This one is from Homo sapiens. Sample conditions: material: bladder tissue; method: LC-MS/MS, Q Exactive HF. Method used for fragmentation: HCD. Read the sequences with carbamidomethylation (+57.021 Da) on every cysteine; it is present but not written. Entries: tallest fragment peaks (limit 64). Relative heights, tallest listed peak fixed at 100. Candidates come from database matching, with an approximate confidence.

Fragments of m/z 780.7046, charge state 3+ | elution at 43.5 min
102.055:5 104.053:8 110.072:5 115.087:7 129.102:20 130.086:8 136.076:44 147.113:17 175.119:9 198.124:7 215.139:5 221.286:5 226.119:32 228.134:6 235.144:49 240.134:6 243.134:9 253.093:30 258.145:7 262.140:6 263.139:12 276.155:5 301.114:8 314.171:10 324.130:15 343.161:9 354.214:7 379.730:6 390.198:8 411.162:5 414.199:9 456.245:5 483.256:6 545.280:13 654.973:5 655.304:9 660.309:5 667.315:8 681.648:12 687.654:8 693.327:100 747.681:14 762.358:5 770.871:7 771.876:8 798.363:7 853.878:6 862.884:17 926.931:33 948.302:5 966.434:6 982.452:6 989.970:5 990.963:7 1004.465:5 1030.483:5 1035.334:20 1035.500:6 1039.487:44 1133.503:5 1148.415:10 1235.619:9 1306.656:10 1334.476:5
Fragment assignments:
693.327 → y17+++
235.144 → a2
136.076 → immonium Y
1039.487 → y17++
926.931 → y15++
129.102 → y1-H2O
862.884 → y14++
147.113 → y1
747.681 → y18+++
545.280 → y9++
263.139 → b2
343.161 → internal VNE
667.315 → y11++
130.086 → y1-NH3
390.198 → y3
354.214 → internal PQK
798.363 → y13++
990.963 → y16++
258.145 → y2-H2O
982.452 → y16-NH3++
483.256 → internal PQKE
853.878 → y14-H2O++
379.730 → y6++
456.245 → internal LVNE
102.055 → immonium E
276.155 → y2
1030.483 → y17-H2O++
Best candidate: VYPQKEFDEDSEDRLVNEK
Estimated probability: 99%
Formula: C101H154N26O38 | Mass error: +0.1 ppm | Explained intensity: 59% | Organism: Homo sapiens | Measured neutral mass: 2339.092 Da